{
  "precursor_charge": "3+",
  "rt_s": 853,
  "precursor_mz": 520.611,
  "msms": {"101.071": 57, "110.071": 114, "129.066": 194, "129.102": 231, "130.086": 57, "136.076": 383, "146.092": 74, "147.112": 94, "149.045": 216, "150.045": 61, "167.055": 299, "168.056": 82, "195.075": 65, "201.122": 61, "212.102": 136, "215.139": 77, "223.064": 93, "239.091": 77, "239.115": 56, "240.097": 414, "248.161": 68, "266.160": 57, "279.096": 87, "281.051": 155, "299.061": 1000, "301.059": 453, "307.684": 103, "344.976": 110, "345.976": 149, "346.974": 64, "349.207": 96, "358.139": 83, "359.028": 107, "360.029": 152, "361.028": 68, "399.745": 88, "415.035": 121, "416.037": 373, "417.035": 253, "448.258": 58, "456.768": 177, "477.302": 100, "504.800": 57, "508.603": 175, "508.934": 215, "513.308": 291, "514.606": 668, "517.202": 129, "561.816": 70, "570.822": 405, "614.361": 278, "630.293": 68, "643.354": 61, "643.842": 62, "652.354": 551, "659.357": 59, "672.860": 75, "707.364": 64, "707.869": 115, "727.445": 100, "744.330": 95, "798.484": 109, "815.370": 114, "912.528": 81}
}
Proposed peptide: QQYDLNALHKTTK, 0.99
Chemical formula: C68H110N20O22; Calculated mass: 1558.8104 Da; Matched intensity: 52%; From protein: Semenogelin-1 (SEMG1, P04279); Species: Homo sapiens; Measured neutral mass: 1558.811 Da; Specificity: one end was not made by the enzyme; Stretches of unproven order: none
Peaks accounted for: 147.11 (y1) | 248.16 (y2) | 349.21 (y3) | 477.30 (y4) | 614.36 (y5) | 307.68 (y5^2) | 727.45 (y6) | 798.48 (y7) | 399.75 (y7^2) | 912.53 (y8) | 456.77 (y8^2) | 513.31 (y9^2) | 570.82 (y10^2) | 652.35 (y11^2) | 707.36 (b12^2) | 129.10 (y1-H2O) | 130.09 (y1-NH3) | 448.26 (y8-NH3^2) | 504.80 (y9-NH3^2) | 561.82 (y10-H2O^2) | 643.35 (y11-H2O^2) | 643.84 (y11-NH3^2) | 707.87 (y12-NH3^2) | 239.12 (b2-H2O) | 240.10 (b2-NH3) | 517.20 (b4-H2O) | 630.29 (b5-H2O) | 744.33 (b6-H2O) | 815.37 (b7-H2O) | 101.07 (a1) | 514.61 (p-H2O^3) | 266.16 (HK internal) | 279.10 (YD internal) | 110.07 (H immonium) | 136.08 (Y immonium)

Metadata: The sample was obtained from Homo sapiens. Sample conditions: material: sperm; extract: acid-extracted protamines, gel bands of protamine 1 and 2. Digest: trypsin. Note that the instrument was Orbitrap Fusion Lumos.